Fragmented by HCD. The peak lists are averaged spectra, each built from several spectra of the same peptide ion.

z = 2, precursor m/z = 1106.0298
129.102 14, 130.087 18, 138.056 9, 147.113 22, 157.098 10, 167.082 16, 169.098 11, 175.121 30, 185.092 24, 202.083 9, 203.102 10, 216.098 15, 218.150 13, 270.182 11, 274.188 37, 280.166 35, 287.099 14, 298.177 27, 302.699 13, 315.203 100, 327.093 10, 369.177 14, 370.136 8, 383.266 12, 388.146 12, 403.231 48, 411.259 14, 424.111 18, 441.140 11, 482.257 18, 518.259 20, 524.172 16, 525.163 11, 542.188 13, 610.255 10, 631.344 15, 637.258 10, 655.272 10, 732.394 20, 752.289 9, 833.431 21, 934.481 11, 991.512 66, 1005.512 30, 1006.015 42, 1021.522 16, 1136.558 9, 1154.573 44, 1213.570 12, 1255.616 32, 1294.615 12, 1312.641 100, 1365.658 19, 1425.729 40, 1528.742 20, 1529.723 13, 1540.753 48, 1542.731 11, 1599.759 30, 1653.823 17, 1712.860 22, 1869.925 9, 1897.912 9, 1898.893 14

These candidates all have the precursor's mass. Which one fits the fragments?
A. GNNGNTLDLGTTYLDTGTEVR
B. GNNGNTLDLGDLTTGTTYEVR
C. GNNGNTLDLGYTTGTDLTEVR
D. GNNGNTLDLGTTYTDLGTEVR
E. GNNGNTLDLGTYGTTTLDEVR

E
How many b and y ions does each candidate match? 9 for A, 8 for B, 11 for C, 9 for D and 15 for E.

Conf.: 99%
Peak annotations: [(1312.64, "y12"), (991.51, "y9"), (403.23, "y3"), (1540.75, "y14"), (1154.57, "y10"), (1425.73, "y13"), (274.19, "y2"), (1255.62, "y11"), (175.12, "y1"), (185.09, "internal TT-H2O"), (833.43, "y7"), (518.26, "y4"), (732.39, "y6"), (1653.82, "y15"), (631.34, "y5"), (216.10, "internal NT"), (1294.62, "y12-H2O"), (934.48, "y8"), (203.10, "internal TT"), (1136.56, "y10-H2O")]